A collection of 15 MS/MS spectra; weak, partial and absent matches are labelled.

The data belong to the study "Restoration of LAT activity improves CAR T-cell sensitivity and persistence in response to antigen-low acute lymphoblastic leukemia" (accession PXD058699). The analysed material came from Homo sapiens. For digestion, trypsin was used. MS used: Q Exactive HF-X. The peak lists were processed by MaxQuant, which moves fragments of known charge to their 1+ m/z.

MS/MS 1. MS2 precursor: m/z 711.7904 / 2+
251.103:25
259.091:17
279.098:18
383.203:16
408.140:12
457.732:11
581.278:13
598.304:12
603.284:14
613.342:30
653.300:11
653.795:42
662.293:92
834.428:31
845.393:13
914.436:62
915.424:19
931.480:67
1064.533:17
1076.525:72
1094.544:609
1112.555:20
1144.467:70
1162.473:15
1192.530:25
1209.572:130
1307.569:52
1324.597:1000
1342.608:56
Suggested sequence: DDYPS(ph)R(+6)GYSDR(+6) [probable, 95%]
Bond coverage: 4 of 10
Measured neutral mass: 1421.566 Da
Annotation: 383.203: y3; 603.284: y5; 834.428: y7-H3PO4; 931.480: y8-H3PO4; 1094.544: y9-H3PO4; 1144.467: b10-H3PO4; 1192.530: y9; 1209.572: y10-H3PO4; 1307.569: y10

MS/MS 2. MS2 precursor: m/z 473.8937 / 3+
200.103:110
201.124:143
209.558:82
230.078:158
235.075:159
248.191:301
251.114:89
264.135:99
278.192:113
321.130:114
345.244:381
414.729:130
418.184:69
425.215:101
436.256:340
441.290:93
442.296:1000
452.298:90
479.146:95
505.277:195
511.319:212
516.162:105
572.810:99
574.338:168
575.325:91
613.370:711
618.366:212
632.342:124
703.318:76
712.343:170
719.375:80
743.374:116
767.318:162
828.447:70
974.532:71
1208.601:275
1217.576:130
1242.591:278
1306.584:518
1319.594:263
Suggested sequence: LSM(ox)EDSK(+4)S(ph)PPPK(+4) [probable, 90%] / LSM(ox)EDS(ph)K(+4)SPPPK(+4) [outside chance, 10%]
The site of the modification is ambiguous.
Bond coverage: 6 of 11
Measured neutral mass: 1418.659 Da
Annotation, taking the likeliest candidate: 201.124: b2; 248.191: y2; 345.244: y3; 414.729: y7++; 442.296: y4; 479.146: internal SM(ox)ED; 511.319: y5-H3PO4; 828.447: y7; 974.532: y9-H3PO4; 1208.601: y11-H3PO4; 1242.591: y11-CH4SO; 1306.584: y11

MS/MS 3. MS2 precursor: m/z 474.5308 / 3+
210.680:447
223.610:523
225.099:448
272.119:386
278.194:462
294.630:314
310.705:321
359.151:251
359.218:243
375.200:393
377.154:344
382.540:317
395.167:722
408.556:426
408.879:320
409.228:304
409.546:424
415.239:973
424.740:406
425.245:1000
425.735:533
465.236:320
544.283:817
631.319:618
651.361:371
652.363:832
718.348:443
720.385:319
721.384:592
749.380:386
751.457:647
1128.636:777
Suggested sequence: HSST(ph)PNSSEFSR(+6) [favoured, 70%] / HSS(ph)TPNSSEFSR(+6) [outside chance, 25%]
The site of the modification is ambiguous.
Measured neutral mass: 1420.571 Da
Annotation, taking the likeliest candidate: 225.099: b2; 395.167: b4-H3PO4; 415.239: y3; 465.236: y8++; 544.283: y4; 631.319: y5; 718.348: y6

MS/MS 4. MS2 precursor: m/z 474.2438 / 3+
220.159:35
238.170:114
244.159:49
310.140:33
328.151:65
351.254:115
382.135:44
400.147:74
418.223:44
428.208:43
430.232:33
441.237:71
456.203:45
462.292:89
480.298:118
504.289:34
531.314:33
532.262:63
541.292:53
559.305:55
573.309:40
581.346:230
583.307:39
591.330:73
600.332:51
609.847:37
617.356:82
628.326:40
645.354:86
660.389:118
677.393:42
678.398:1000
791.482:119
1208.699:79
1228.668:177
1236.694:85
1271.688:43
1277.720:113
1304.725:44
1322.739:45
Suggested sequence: NS(ph)SEK(+4)LPTELSK(+4) [uncertain, 60%] / NSS(ph)EK(+4)LPTELSK(+4) [uncertain, 40%]
The site of the modification is ambiguous.
Measured neutral mass: 1419.710 Da
Annotation, taking the likeliest candidate: 220.159: y2-H2O; 238.170: y2; 310.140: internal PTE-H2O; 328.151: internal PTE; 351.254: y3; 400.147: b4-H3PO4; 441.237: internal LPTE; 462.292: y4-H2O; 480.298: y4; 532.262: b5-H3PO4; 581.346: y5; 645.354: b6-H3PO4; 660.389: y6-H2O; 678.398: y6; 791.482: y7; 1208.699: y11-H3PO4

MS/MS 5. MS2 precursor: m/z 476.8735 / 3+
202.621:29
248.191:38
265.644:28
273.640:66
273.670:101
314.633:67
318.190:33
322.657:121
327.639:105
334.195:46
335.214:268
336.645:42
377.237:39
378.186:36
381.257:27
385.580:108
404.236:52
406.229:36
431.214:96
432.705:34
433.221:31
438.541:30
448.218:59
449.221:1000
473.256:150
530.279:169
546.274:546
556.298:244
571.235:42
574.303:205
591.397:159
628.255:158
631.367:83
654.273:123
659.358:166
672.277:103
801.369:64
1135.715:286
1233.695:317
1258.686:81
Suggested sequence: R(+6)GNDPLTS(ph)S(ph)PGR(+6) [favoured, 80%] / other [outside chance, 20%]
Measured neutral mass: 1427.599 Da
Annotation: 202.621: y4-H3PO4++; 273.640: b5++; 318.190: y3-NH3; 334.195: b3; 335.214: y3; 336.645: y6-H3PO4++; 404.236: y4-H3PO4; 431.214: b4-H2O; 449.221: b4; 546.274: b5; 571.235: y5-H3PO4; 631.367: a6; 659.358: b6; 672.277: y6-H3PO4

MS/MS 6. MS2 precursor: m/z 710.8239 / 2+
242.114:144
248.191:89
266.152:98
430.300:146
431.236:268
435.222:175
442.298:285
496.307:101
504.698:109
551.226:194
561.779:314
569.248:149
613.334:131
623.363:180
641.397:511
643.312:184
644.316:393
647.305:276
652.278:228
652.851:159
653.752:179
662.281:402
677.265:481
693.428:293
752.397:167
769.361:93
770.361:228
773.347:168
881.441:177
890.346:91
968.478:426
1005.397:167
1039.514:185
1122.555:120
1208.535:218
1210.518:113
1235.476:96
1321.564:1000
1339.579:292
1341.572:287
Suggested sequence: LST(ph)ASEETVQNR(+6) [probable, 85%] / LS(ph)TASEETVQNR(+6) [outside chance, 10%]
The site of the modification is ambiguous.
Bond coverage: 5 of 11
Measured neutral mass: 1419.633 Da
Annotation, taking the likeliest candidate: 561.779: y10-H3PO4++; 623.363: y5; 752.397: y6; 881.441: y7; 968.478: y8; 1039.514: y9; 1122.555: y10-H3PO4

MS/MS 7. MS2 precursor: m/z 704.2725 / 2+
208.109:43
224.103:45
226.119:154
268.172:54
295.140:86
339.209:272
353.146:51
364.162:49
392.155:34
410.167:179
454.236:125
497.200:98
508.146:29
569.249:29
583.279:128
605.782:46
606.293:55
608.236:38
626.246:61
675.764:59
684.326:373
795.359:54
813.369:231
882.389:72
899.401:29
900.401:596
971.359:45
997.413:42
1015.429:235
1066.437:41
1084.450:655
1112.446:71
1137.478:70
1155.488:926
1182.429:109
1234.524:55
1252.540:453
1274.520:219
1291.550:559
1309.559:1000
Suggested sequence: GPAS(ph)DSETEDASR(+6) [secure, 99%]
Bond coverage: 10 of 12
Measured neutral mass: 1406.530 Da
Annotation: 208.109: b3-H2O; 226.119: b3; 268.172: y2; 295.140: b4-H3PO4; 339.209: y3; 410.167: b5-H3PO4; 454.236: y4; 497.200: b6-H3PO4; 508.146: b5; 583.279: y5; 626.246: b7-H3PO4; 675.764: y12++; 684.326: y6; 795.359: y7-H2O; 813.369: y7; 882.389: y8-H2O; 900.401: y8; 971.359: b10-H3PO4; 997.413: y9-H2O; 1015.429: y9; 1084.450: y10-H3PO4; 1155.488: y11-H3PO4; 1182.429: y10; 1252.540: y12-H3PO4

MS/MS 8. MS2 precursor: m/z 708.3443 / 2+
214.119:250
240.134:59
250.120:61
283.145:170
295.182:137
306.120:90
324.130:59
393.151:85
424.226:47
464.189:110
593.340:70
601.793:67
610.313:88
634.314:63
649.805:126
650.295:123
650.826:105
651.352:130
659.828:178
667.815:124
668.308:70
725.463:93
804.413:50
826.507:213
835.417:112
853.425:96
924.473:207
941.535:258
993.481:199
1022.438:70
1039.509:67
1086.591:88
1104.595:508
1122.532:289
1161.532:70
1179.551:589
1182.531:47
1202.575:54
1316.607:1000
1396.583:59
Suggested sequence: VNYDTTES(ph)K(+4)LR(+6) [probable, 95%]
Bond coverage: 5 of 10
Measured neutral mass: 1414.674 Da
Annotation: 214.119: b2; 593.340: y4; 601.793: y9++; 649.805: y10-H2O++; 650.295: y10-NH3++; 725.463: y6-H3PO4; 826.507: y7-H3PO4; 924.473: y7; 941.535: y8-H3PO4; 1039.509: y8; 1104.595: y9-H3PO4; 1202.575: y9; 1316.607: y10

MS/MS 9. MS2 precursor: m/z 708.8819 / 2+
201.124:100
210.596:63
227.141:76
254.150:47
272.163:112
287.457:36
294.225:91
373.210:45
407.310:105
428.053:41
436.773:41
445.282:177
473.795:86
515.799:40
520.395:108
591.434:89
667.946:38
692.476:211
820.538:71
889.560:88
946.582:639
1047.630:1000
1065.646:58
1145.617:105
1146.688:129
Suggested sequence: TAVTGS(ph)QTALLLR(+6) [secure, 99%]
Bond coverage: 8 of 12
Measured neutral mass: 1415.749 Da
Annotation: 201.124: internal VT; 254.150: b3-H2O; 272.163: b3; 294.225: y2; 373.210: b4; 407.310: y3; 445.282: y8-H3PO4++; 473.795: y9-H3PO4++; 520.395: y4; 591.434: y5; 692.476: y6; 820.538: y7; 889.560: y8-H3PO4; 946.582: y9-H3PO4; 1047.630: y10-H3PO4; 1145.617: y10; 1146.688: y11-H3PO4

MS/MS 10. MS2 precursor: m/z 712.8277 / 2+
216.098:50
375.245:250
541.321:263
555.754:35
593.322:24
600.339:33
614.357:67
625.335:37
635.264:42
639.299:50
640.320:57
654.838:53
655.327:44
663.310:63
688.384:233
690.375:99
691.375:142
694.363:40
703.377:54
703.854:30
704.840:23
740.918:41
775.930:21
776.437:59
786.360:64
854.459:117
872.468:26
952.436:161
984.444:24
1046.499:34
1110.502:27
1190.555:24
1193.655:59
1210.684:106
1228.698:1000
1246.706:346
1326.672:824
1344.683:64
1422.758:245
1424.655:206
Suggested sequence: GLSGQR(+6)T(ph)PS(ph)PPR(+6) [favoured, 80%] / other [outside chance, 20%]
Measured neutral mass: 1423.641 Da
Annotation: 375.245: y3; 541.321: y5-H3PO4; 555.754: y8++; 639.299: y5; 688.384: b7-H3PO4; 786.360: b7; 952.436: b9-H3PO4; 1110.502: y8; 1424.655: precursor

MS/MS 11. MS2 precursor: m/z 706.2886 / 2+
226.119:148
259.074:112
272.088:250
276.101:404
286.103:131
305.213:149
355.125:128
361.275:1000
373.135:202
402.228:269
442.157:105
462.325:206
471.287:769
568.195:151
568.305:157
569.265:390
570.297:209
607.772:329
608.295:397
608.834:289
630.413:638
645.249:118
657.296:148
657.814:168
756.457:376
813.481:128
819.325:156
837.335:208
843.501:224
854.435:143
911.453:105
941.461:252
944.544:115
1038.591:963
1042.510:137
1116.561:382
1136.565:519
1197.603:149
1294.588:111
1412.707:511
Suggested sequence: S(ph)SDTSGS(ph)PATPLK(+4) [uncertain, 55%] / SS(ph)DTSGS(ph)PATPLK(+4) [uncertain, 40%]
The site of the modification is ambiguous.
Measured neutral mass: 1410.563 Da
Annotation, taking the likeliest candidate: 272.088: b3-H3PO4; 361.275: y3; 373.135: b4-H3PO4; 462.325: y4; 630.413: y6; 657.296: precursor-H3PO4++; 756.457: y8-H3PO4; 843.501: y9-H3PO4; 854.435: y8; 941.461: y9; 944.544: y10-H3PO4; 1042.510: y10

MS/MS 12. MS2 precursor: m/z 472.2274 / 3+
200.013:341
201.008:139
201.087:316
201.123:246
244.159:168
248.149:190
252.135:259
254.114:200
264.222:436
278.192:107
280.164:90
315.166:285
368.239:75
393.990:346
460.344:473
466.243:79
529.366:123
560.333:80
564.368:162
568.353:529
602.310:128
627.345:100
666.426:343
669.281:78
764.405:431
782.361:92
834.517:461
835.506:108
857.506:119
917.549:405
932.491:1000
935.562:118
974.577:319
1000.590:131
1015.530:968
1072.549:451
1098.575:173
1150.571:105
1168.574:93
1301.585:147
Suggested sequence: LSTT(ph)PAHS(ph)PVLK(+4) [uncertain, 50%] / LS(ph)TTPAHS(ph)PVLK(+4) [outside chance, 30%] / LST(ph)TPAHS(ph)PVLK(+4) [outside chance, 20%]
The site of the modification is ambiguous.
Measured neutral mass: 1413.660 Da
Annotation, taking the likeliest candidate: 201.123: b2; 264.222: y2; 460.344: y4; 529.366: y5-H3PO4; 602.310: y11-H3PO4++; 627.345: y5; 666.426: y6-H3PO4; 669.281: internal PAHS(ph)PV; 764.405: y6; 834.517: y8-H3PO4; 932.491: y8; 1015.530: y9-H3PO4; 1301.585: y11

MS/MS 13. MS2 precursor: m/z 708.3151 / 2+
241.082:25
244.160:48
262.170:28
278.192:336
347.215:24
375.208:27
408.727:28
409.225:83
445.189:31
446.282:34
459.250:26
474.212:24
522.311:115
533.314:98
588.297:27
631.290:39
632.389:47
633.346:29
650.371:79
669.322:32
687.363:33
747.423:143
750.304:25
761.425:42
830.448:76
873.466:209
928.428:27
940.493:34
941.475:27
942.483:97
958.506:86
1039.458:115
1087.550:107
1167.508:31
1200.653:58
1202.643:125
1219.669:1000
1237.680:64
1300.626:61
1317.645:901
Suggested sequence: K(+4)EQS(ph)EVSVS(ph)PR(+6) [secure, 99%]
Bond coverage: 4 of 10
Measured neutral mass: 1414.616 Da
Annotation: 244.160: b2-H2O; 262.170: b2; 278.192: y2; 347.215: y3-H3PO4; 445.189: y3; 446.282: y4-H3PO4; 459.250: b4-H3PO4; 533.314: y5-H3PO4; 588.297: b5-H3PO4; 631.290: y5; 632.389: y6-H3PO4; 687.363: b6-H3PO4; 761.425: y7-H3PO4; 873.466: b8-H3PO4; 928.428: y8-H3PO4

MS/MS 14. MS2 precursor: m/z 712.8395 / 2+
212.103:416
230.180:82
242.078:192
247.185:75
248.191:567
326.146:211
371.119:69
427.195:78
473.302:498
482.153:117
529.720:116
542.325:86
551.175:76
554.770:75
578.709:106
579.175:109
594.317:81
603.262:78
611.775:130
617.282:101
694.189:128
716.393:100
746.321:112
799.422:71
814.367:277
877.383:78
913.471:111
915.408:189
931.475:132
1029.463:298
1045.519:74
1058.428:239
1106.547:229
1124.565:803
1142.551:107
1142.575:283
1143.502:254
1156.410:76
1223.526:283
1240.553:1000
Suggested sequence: ALPNNTSSS(ph)PQPK(+4) [favoured, 80%] / ALPNNTS(ph)SSPQPK(+4) [outside chance, 10%] / ALPNNTSS(ph)SPQPK(+4) [outside chance, 5%]
The site of the modification is ambiguous.
Measured neutral mass: 1423.664 Da
Annotation, taking the likeliest candidate: 212.103: internal PN; 230.180: y2-H2O; 248.191: y2; 326.146: internal PNN; 427.195: internal PNNT; 473.302: y4; 542.325: y5-H3PO4; 611.775: y11-H2O++; 716.393: y7-H3PO4; 814.367: y7; 915.408: y8; 931.475: y9-H3PO4; 1029.463: y9; 1045.519: y10-H3PO4; 1142.575: y11-H3PO4; 1143.502: y10; 1223.526: y11-NH3; 1240.553: y11

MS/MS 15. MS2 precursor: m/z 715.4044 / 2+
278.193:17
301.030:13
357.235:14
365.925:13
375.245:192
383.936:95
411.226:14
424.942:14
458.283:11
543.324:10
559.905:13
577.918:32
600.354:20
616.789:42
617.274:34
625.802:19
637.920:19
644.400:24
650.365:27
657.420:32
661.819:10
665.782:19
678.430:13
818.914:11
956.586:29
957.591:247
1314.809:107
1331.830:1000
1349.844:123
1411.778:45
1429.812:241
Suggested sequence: K(+4)PNATR(+6)PVT(ph)PPR(+6) [probable, 90%]
Bond coverage: 3 of 11
Measured neutral mass: 1428.794 Da
Annotation: 278.193: y2; 357.235: y3-H2O; 375.245: y3; 458.283: y4-H3PO4; 600.354: y11-H3PO4++; 678.430: b6; 957.591: b9-H3PO4; 1429.812: precursor